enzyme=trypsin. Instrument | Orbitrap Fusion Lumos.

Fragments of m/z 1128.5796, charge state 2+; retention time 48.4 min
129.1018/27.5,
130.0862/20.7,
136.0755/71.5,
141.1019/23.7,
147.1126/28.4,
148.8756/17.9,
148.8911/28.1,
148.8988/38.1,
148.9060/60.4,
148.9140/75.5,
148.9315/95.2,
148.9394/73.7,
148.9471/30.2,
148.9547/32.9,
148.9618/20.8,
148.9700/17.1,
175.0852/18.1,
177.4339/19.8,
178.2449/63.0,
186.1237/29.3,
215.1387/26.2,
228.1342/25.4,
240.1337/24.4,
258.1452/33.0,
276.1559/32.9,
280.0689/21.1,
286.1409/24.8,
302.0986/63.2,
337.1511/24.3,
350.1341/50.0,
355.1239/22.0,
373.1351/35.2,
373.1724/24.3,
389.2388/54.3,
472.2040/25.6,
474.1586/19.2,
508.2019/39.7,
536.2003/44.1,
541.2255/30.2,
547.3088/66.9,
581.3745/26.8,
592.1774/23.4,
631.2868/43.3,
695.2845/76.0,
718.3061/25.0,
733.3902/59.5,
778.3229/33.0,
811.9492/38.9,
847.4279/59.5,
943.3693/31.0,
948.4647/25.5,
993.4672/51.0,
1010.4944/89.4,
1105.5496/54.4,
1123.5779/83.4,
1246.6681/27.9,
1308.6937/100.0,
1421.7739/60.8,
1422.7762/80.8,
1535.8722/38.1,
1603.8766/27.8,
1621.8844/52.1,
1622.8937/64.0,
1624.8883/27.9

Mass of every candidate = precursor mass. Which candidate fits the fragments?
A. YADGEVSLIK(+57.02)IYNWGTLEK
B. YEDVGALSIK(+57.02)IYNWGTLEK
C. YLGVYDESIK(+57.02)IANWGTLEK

Option A: YADGEVSLIK(+57.02)IYNWGTLEK.

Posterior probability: 90%
Peaks accounted for: 129.10 -> y(1)-H2O+, 130.09 -> y(1)-NH3+, 136.08 -> imm Y, 147.11 -> y(1)+, 215.14 -> int. TL, 258.15 -> y(2)-H2O+, 276.16 -> y(2)+, 286.14 -> int. GEV, 302.10 -> int. DGE, 350.13 -> b(3)+, 373.14 -> int. ADGE, 373.17 -> int. GEVS, 389.24 -> y(3)+, 508.20 -> a(5)+, 536.20 -> b(5)+, 547.31 -> y(5)+, 733.39 -> y(6)+, 847.43 -> y(7)+, 948.46 -> b(9)+, 993.47 -> y(8)-NH3+, 1010.49 -> y(8)+, 1123.58 -> y(9)+, 1246.67 -> b(11)+, 1308.69 -> y(10)+, 1421.77 -> y(11)+, 1422.78 -> y(11)+ iso1, 1603.88 -> y(13)-H2O+, 1621.88 -> y(13)+, 1622.89 -> y(13)+ iso1